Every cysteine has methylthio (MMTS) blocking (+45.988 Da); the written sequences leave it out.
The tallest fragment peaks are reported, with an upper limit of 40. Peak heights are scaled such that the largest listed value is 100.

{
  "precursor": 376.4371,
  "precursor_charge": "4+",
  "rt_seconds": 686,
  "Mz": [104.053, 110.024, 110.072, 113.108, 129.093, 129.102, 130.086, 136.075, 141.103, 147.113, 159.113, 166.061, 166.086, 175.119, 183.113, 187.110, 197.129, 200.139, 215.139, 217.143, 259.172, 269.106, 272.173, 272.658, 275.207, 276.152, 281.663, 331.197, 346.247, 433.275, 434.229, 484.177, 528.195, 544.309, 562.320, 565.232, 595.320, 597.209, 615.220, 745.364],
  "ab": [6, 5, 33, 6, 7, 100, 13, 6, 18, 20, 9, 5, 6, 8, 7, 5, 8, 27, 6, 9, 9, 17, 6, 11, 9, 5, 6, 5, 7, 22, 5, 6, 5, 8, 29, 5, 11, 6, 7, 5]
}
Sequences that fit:
#1 NIMHGSDSVESAKK, 90%
Chemical formula: C61H103N19O23S
Mass error: -0.1 ppm
Backbone bonds with an ion: 6 of 13
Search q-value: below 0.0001
Order not shown by the fragments: N1-S8
Matched peaks: 104.05 [M immonium], 110.07 [H immonium], 129.10 [y_1-H2O], 130.09 [y_1-NH3], 147.11 [y_1], 159.11 [int. SV-CO], 187.11 [int. SV], 200.14 [a_2], 217.14 [y_4++], 269.11 [int. MH], 272.66 [y_5-H2O++], 275.21 [y_2], 281.66 [y_5++], 331.20 [y_6++], 346.25 [y_3], 433.28 [y_4], 544.31 [y_5-H2O], 562.32 [y_5]

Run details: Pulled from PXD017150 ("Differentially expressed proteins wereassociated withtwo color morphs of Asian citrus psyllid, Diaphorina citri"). The specimen is from Diaphorina citri. The study compares protein profiles of blue and non-blue (gray and yellow) color morphs of the Asian citrus psyllid, which differ in flight capacity and in how efficiently they transmit the Huanglongbing-associated bacterium. It also asks how infection with that bacterium changes the abundance of immunity-related proteins in each morph. Peptides were produced with trypsin as the protease. Spectrometer: Q Exactive.